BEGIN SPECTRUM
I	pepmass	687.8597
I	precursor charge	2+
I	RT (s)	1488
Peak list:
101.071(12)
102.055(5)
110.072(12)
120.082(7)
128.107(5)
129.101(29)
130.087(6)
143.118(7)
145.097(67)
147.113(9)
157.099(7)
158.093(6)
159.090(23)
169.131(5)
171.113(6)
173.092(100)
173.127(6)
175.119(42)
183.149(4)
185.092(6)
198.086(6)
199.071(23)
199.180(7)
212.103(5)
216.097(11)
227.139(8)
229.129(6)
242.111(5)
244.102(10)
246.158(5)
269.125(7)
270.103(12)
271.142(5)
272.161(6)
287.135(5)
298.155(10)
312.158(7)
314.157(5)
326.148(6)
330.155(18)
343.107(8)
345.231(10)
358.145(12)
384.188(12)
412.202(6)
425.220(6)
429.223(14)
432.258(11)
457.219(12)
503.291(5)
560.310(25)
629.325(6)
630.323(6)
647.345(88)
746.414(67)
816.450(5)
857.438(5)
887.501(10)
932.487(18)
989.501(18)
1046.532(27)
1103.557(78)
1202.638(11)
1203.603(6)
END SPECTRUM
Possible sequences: {"TAVGGGWVSGASVAR": "99%"}
Molecular formula: C59H95N19O19
Error: -0.2 ppm
Matched intensity: 66%
Bonds covered: 12 of 14
Precursor neutral mass: 1373.705 Da
Fragment annotation: 143.12 [int(AV-CO)], 145.10 [a(2)], 158.09 [y(1)-NH3], 159.09 [Imm-W], 171.11 [int(AV)], 173.09 [b(2)], 175.12 [y(1)], 198.09 [int(SGA-H2O)], 216.10 [int(SGA)], 229.13 [y(2)-NH3], 246.16 [y(2)], 271.14 [int(VGGG)], 272.16 [b(3)], 425.22 [b(6)-H2O], 432.26 [y(4)], 503.29 [y(5)], 560.31 [y(6)], 629.33 [y(7)-H2O], 630.32 [y(7)-NH3], 647.35 [y(7)], 746.41 [y(8)], 932.49 [y(9)], 989.50 [y(10)], 1046.53 [y(11)], 1103.56 [y(12)], 1202.64 [y(13)]

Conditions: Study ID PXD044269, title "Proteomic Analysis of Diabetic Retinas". Source organism: Mus musculus. Sample conditions: strain: C57BL/6J; material: retina; extract: global proteome (no glycan enrichment). Protein cleavage by trypsin. The fragmentation method was HCD, and the measurements were made on LTQ Orbitrap Velos.